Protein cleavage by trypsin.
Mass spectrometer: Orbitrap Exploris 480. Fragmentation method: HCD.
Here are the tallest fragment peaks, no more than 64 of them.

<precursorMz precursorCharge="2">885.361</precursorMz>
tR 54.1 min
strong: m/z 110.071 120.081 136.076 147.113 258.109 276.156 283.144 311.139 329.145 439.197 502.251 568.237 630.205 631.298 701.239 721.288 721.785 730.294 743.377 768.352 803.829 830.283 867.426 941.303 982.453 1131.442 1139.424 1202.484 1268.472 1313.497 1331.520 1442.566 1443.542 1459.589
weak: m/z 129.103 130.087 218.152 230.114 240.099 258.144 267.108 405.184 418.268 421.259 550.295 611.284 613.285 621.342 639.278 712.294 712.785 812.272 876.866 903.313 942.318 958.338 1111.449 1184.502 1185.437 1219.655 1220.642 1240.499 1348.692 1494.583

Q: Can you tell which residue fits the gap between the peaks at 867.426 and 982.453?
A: The peaks are 115.027 apart, matching aspartate (D) with residue mass 115.027.

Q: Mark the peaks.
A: 147.113 y1; 276.156 y2; 502.251 y4; 631.298 y5; 768.352 y6; 867.426 y7; 982.453 y8; 1131.442 y9; 1202.484 y10; 1331.520 y11; 1459.589 y12; 730.294 y12^2+; 803.829 y13^2+; 311.139 b2; 439.197 b3; 568.237 b4; 639.278 b5; 903.313 b7; 1139.424 b9; 1268.472 b10; 1494.583 b12; 129.103 y1-18; 130.087 y1-17; 258.144 y2-18; 613.285 y5-18; 1185.437 y10-17; 1313.497 y11-18; 1442.566 y12-17; 721.288 y12-18^2+; 721.785 y12-17^2+; 283.144 a2; 611.284 a5; 230.114 int. QE-28; 240.099 int. QE-18; 258.109 int. QE; 267.108 int. HE; 329.145 int. QEA; 110.071 imm H; 120.081 imm F; 136.076 imm Y

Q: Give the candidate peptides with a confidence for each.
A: YFQEAC[Methylthio]DVHEPEEK, probability 0.99